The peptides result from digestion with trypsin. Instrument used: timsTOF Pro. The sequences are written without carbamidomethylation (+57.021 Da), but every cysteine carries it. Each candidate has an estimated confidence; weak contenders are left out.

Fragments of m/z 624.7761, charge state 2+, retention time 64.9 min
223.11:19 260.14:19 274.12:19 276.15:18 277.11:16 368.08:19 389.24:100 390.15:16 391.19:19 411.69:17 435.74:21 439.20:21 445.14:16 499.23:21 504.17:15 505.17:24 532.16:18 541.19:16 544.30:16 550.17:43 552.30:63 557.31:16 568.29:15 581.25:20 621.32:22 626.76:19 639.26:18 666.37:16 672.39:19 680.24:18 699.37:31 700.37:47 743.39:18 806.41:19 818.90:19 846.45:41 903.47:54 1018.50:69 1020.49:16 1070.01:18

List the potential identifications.
DDN[Deamidated]GFFYIEK (firm)

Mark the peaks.
276.15 (y2), 389.24 (y3), 532.16 (b5-H2O), 550.17 (b5), 552.30 (y4), 699.37 (y5), 846.45 (y6), 903.47 (y7), 1018.50 (y8)

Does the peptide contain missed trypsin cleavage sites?
The peptide contains none.

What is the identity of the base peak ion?
The ion at m/z 389.24 is y3, corresponding to the last 3 residues (IEK), charge 1+.